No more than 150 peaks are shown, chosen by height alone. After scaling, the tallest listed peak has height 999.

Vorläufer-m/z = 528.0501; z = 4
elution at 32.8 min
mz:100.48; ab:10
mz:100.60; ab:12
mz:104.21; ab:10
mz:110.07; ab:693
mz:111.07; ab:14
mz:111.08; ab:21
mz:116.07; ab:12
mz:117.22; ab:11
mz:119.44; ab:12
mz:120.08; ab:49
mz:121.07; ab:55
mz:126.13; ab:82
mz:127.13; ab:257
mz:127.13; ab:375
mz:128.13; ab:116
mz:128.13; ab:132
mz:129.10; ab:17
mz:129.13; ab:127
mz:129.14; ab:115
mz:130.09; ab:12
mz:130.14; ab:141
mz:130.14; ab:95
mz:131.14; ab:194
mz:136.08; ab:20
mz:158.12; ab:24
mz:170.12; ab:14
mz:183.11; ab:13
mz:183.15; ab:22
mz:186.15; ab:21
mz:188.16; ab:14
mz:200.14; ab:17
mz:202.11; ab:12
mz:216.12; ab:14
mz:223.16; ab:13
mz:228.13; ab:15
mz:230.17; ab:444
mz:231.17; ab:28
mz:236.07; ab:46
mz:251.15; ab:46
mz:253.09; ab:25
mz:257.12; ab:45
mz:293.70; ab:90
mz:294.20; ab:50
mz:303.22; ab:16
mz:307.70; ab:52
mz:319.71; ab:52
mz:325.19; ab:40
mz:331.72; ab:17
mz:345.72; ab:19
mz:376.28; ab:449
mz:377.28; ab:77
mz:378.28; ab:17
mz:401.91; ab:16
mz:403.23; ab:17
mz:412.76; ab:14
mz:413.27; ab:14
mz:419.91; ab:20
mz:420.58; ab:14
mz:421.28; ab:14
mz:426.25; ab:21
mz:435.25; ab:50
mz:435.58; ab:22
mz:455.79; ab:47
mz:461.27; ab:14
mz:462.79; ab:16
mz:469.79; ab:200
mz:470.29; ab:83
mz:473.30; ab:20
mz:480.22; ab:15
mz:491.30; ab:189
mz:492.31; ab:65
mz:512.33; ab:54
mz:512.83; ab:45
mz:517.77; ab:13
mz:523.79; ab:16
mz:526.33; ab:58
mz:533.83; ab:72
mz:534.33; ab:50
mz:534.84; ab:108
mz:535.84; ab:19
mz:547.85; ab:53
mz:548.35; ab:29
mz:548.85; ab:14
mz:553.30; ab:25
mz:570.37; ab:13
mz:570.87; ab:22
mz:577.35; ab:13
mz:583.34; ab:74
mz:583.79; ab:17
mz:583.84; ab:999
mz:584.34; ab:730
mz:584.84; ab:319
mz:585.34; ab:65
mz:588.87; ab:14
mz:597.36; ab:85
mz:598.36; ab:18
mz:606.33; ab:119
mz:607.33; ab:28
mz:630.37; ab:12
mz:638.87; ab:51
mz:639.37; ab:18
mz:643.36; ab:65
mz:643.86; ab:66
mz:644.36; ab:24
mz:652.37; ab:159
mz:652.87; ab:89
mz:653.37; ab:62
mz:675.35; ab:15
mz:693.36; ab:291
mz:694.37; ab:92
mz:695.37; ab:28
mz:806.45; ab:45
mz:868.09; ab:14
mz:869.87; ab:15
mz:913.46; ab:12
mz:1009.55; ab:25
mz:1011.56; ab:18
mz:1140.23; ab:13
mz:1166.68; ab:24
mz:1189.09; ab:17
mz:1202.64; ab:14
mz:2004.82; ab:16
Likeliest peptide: (+229.16)-RK(+100.02)PLNIDHLSDDK(+229.16) - fairly confident
Mods: a TMT 6/10/11-plex tag on the N-terminus, succinylation on K2 and a TMT 6/10/11-plex tag on K13; Precursor mass error: +3.8 ppm; Explained intensity: 82%; From protein: Troponin T, fast skeletal muscle (Tnnt3, Q9QZ47); Species: Mus musculus; Measured neutral mass: 2108.171 Da; Residues whose order the peaks leave open: R1-K2, P3-L4
Fragment matches:
m/z 583.84: b7(2+)
m/z 584.34: b7(2+) isotope
m/z 110.07: imm H
m/z 376.28: y1
m/z 230.17: cleaved tag
m/z 127.13: reporter ion
m/z 584.84: b7(2+) 2nd isotope
m/z 693.36: y4
m/z 127.13: reporter ion
m/z 469.79: b5(2+)
m/z 131.14: reporter ion
m/z 491.30: y2
m/z 652.37: b8(2+)
m/z 130.14: reporter ion
m/z 128.13: reporter ion
m/z 129.13: reporter ion
m/z 606.33: y3
m/z 128.13: reporter ion
m/z 129.14: reporter ion
m/z 130.14: reporter ion
m/z 694.37: y4 isotope
m/z 652.87: b8(2+) isotope
m/z 597.36: b2-17
m/z 470.29: b5(2+) isotope
m/z 126.13: reporter ion
m/z 377.28: y1 isotope
m/z 643.86: b8-17(2+)
m/z 585.34: b7(2+) 3rd isotope
m/z 492.31: y2 isotope
m/z 643.36: b8-18(2+)
m/z 653.37: b8(2+) 2nd isotope
m/z 526.33: b6(2+)
m/z 307.70: b2(2+)
m/z 435.25: b8(3+)
m/z 251.15: HL internal
m/z 806.45: y5
m/z 325.19: PLN internal
m/z 695.37: y4 2nd isotope
m/z 607.33: y3 isotope
m/z 231.17: cleaved tag isotope
m/z 553.30: K(+100.02)PLN internal
m/z 253.09: DH internal
m/z 644.36: b8-17(2+) isotope
m/z 1166.68: b7
m/z 435.58: b8(3+) isotope
m/z 111.08: imm H isotope
m/z 473.30: y2-18
m/z 598.36: b2-17 isotope
m/z 200.14: LN-28 internal
m/z 378.28: y1 2nd isotope
m/z 523.79: precursor-17(4+)
m/z 228.13: LN internal
m/z 480.22: NIDH internal
m/z 675.35: y4-18
m/z 413.27: b4(2+) isotope
m/z 461.27: b5-17(2+)
m/z 412.76: b4(2+)
m/z 223.16: HL-28 internal

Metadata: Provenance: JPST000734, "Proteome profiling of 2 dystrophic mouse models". The sample is from Mus musculus. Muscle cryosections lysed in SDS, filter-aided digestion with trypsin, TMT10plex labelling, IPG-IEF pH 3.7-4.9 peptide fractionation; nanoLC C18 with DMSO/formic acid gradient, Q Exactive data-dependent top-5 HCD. Sample conditions: strain: C57BL/6 background; material: tibialis anterior muscle; health: mixed: healthy and Duchenne muscular dystrophy models; time: 80 weeks of age; multiplexed genotypes: wild type, mdx, mdx52 (3 mice each); fraction: IEF fraction 64. Proteins were proteolysed with trypsin. Fragmentation was carried out by HCD, with Q Exactive as the instrument.